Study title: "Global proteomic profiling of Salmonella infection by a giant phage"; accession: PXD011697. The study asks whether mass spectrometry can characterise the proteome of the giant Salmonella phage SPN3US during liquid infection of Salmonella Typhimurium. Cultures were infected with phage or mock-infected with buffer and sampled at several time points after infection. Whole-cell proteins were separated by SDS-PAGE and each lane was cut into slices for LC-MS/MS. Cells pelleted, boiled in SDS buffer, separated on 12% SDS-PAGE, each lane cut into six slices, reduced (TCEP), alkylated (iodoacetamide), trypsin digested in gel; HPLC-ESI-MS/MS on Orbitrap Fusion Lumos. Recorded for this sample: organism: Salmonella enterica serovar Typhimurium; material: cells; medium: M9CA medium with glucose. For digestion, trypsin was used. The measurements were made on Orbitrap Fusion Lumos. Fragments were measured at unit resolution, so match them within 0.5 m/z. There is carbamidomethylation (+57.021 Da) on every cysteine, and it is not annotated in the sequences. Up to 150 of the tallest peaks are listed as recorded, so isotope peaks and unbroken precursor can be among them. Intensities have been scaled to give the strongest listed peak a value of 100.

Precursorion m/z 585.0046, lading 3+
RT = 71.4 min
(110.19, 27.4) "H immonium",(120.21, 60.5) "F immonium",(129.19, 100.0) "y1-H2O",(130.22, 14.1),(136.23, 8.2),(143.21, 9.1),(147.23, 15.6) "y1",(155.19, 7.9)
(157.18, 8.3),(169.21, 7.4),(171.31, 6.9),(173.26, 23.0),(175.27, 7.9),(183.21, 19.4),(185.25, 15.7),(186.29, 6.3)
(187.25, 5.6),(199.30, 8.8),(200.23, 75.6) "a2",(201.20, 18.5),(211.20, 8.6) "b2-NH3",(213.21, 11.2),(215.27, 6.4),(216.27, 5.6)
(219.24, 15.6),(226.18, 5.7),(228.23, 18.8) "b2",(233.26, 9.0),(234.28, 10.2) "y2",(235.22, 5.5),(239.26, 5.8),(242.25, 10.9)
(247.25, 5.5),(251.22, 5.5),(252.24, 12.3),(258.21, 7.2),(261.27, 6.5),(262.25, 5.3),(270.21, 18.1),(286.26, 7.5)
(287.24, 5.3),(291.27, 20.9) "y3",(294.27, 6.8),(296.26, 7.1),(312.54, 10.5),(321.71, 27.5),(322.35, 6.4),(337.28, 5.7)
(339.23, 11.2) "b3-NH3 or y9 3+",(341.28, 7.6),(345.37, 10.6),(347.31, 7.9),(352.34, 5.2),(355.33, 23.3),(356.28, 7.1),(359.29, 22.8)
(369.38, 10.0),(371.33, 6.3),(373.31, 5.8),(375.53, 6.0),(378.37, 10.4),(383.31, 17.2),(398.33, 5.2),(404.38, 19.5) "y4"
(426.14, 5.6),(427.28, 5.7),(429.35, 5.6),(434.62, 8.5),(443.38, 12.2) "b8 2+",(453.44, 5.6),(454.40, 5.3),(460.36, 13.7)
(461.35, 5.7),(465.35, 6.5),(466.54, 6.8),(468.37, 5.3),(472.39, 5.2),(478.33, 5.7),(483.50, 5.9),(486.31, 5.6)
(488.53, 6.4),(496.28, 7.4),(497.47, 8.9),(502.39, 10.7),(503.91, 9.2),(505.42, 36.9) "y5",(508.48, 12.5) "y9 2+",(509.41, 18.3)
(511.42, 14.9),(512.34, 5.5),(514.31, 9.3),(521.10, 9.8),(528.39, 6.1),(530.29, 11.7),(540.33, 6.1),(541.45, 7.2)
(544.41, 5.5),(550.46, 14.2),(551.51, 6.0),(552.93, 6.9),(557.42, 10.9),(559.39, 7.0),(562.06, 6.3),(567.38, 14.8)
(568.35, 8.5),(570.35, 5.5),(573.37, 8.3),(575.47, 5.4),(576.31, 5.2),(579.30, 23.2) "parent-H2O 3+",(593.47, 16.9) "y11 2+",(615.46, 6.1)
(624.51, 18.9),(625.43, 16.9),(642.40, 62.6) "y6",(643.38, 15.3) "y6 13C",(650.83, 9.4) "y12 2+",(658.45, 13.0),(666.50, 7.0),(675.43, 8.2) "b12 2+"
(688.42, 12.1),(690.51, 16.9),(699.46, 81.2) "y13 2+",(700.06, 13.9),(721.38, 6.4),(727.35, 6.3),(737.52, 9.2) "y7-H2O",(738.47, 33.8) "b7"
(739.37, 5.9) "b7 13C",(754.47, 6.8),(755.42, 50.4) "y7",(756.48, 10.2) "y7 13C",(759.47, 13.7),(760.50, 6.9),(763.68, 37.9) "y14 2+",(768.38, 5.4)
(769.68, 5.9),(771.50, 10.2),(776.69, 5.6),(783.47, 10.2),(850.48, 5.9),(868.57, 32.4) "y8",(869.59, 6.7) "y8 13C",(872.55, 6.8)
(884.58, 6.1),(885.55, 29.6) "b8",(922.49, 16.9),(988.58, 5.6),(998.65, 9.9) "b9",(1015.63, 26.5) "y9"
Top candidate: NLKPDGLFLLHTIGSK
How sure: 99%
PTMs: none
Theoretical neutral mass: 1751.9934 Da
Error: -0.8 ppm
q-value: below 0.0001
Precursor neutral mass: 1751.992 Da
Order not shown by the fragments: N1-L2, G6-L7